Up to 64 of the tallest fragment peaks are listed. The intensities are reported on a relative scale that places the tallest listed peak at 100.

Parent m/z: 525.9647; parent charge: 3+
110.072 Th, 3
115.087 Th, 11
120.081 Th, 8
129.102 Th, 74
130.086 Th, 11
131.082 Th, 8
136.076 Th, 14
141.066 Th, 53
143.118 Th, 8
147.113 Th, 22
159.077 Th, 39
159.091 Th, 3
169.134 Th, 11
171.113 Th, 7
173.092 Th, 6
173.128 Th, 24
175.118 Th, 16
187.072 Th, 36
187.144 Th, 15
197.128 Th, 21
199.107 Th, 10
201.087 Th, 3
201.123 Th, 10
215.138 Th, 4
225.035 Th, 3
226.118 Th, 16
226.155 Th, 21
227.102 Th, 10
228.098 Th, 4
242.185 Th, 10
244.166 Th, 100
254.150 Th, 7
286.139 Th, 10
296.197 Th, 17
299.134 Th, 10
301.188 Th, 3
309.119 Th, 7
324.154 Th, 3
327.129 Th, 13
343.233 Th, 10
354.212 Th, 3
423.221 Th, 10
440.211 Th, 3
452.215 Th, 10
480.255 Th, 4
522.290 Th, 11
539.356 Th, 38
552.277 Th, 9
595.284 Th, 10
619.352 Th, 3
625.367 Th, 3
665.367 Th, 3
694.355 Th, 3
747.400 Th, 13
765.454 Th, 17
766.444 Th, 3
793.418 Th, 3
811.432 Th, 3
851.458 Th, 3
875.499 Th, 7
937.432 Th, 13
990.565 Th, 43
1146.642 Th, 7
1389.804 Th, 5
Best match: ADGTIKPQPEPVVPK
ID confidence: 99%
Modifications: none; Monoisotopic mass: 1574.8668 Da; Precursor mass error: +3.5 ppm; Share of listed intensity explained: 57%; Bonds covered: 7 of 14; From protein: ATP citrate synthase (BJF96_g365, A0A2J8D2Y1); Position in protein: 348-362; Precursor neutral mass: 1574.872 Da; Stretches of unproven order: A1-D2, G3-K6, P7-Q8, P9-E10, P11-V12
Annotated peaks:
129.102: y1-H2O
130.086: y1-NH3
147.113: y1
159.077: a2
187.072: b2
226.155: y2-H2O
244.166: y2
296.197: internal PVV
324.154: internal PEP
327.129: b4-H2O
343.233: y3
354.212: internal KPQ
423.221: internal PEPV
440.211: b5-H2O
452.215: internal PQPE
522.290: internal PEPVV
539.356: y5
665.367: b7-H2O
765.454: y7
793.418: b8-H2O
811.432: b8
875.499: y8-H2O
990.565: y9
1389.804: y13

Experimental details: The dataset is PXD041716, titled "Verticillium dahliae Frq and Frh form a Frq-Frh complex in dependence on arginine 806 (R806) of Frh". Organism: Verticillium dahliae JR2. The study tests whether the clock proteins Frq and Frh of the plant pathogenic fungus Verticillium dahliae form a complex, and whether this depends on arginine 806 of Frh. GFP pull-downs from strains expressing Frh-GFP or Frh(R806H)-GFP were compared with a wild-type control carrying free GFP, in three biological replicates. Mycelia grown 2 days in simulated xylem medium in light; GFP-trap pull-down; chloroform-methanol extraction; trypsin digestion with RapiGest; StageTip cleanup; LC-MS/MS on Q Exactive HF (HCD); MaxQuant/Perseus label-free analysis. Experimental condition: strain: JR2; material: mycelium; medium: simulated xylem medium; time: 2 days; extract: GFP pull-down eluate. Cleavage enzyme: trypsin. Run on Q Exactive HF. The software merged each recognised isotope cluster into one peak at charge 1.